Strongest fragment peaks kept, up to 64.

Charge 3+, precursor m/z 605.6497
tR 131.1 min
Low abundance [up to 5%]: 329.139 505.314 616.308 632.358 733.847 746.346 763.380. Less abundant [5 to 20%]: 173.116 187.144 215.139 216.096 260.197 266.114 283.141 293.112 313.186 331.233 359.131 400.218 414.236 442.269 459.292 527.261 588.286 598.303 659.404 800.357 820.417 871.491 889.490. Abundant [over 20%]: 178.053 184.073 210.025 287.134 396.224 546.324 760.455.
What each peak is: y(2) at 260.197, y(3) at 331.233, y(4) at 459.292, y(5) at 546.324, y(6) at 659.404, y(7) at 760.455, y(8) at 889.490, b(3) at 414.236, b(5) at 616.308, b(6) at 763.380, y(4)-NH3 at 442.269, y(8)-H2O at 871.491, b(2)-H2O at 283.141, b(3)-H2O at 396.224, b(4)-H2O at 527.261, b(5)-H2O at 598.303, b(6)-NH3 at 746.346, b(12)-H2O++ at 733.847, internal SQA at 287.134, internal QAI at 313.186, internal ISQA at 400.218
Top candidate: (carb)-EKLMAFYETISQAIK
Confidence: leaning, 80%
Other contenders: EK(carb)LMAFYETISQAIK, doubtful, 10%
Taxon: Salmo salar

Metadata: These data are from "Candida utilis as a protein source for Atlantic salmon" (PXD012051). The sample was sourced from Salmo salar. Sample conditions: material: blood plasma. Protein cleavage by trypsin. Mass spectrometer used: Q Exactive.